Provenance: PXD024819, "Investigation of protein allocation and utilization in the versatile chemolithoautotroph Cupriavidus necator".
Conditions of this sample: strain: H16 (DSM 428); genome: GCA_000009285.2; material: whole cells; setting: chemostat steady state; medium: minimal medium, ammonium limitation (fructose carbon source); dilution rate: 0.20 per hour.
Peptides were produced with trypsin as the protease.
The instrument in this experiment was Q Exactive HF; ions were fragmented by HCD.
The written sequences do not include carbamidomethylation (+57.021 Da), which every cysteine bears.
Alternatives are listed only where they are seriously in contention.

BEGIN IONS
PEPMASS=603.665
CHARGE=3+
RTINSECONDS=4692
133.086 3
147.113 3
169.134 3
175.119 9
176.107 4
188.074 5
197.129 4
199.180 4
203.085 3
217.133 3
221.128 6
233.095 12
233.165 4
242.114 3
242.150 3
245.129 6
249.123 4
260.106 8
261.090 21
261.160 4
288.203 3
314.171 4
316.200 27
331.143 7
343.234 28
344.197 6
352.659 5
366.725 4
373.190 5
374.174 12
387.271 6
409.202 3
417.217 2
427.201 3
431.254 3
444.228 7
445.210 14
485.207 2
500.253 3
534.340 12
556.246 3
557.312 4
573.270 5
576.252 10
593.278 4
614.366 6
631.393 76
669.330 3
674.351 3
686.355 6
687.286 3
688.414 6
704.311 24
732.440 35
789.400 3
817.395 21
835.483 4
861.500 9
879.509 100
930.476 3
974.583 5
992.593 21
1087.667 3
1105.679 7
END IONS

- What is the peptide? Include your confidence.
  MELAMQLIFTPFVLR
ID confidence: very high
Other possibilities: none close

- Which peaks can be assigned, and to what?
  175.119 [y1], 203.085 [int AM], 217.133 [int PF-CO], 221.128 [int FT-CO], 233.095 [a2], 233.165 [int IF-CO], 242.150 [int QL], 245.129 [int PF], 249.123 [int FT], 260.106 [int MQ], 261.090 [b2], 261.160 [int IF], 288.203 [y2], 314.171 [int ELA], 316.200 [y5++], 331.143 [int AMQ], 344.197 [int PFV], 366.725 [y6++], 373.190 [int MQL], 374.174 [b3], 387.271 [y3], 417.217 [a4], 427.201 [b4-H2O], 431.254 [y7-H2O++], 444.228 [int LAMQ], 445.210 [b4], 534.340 [y4], 576.252 [b5], 614.366 [y5-NH3], 631.393 [y5], 687.286 [b6-NH3], 704.311 [b6], 732.440 [y6], 789.400 [a7], 817.395 [b7], 861.500 [y7-H2O], 879.509 [y7], 930.476 [b8], 974.583 [y8-H2O], 992.593 [y8], 1087.667 [y9-H2O], 1105.679 [y9]

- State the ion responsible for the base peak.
  Ion y7 is the peak at m/z 879.509: the last 7 residues (FTPFVLR), charge 1+.

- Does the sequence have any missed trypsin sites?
  Zero.

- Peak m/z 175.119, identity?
  m/z 175.119 is identified as y1, representing the last residue (R), charge 1+.